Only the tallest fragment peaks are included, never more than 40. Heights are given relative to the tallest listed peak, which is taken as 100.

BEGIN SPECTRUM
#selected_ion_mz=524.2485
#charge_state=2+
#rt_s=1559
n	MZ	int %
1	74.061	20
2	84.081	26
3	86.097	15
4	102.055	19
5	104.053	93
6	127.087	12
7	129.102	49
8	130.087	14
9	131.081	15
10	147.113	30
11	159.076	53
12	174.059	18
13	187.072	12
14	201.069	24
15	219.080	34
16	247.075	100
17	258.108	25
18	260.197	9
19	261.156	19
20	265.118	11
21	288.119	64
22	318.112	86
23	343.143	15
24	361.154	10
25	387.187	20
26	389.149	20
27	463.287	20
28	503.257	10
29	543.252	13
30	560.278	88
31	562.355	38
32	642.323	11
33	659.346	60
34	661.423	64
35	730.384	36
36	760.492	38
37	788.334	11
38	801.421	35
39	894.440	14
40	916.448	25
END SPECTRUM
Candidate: MDAAVGNQNK - 99%
Formula: C41H70N14O16S; Error: +0.9 ppm; Share of listed intensity explained: 67%; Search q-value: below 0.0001; Order taken from the database: N7-Q8
Fragment assignments:
- 84.081: immonium K-NH3
- 104.053: immonium M
- 129.102: y1-H2O+
- 130.087: y1-NH3+
- 147.113: y1+
- 159.076: int. DA-CO
- 187.072: int. DA
- 219.080: a2+
- 247.075: b2+
- 258.108: int. DAA
- 261.156: y2+
- 318.112: b3+
- 361.154: a4+
- 389.149: b4+
- 503.257: y4+
- 543.252: y5-NH3+
- 560.278: y5+
- 642.323: y6-NH3+
- 659.346: y6+
- 730.384: y7+
- 801.421: y8+
- 916.448: y9+

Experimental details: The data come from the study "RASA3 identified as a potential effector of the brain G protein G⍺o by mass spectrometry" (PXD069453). The sample under study is from Mus musculus. Sample conditions: material: whole brain lysate immunoprecipitate; treatment: control IgG IP; extract: gel plug in-gel tryptic digest. The proteins had been digested by trypsin. The peptides were measured on Q Exactive Plus.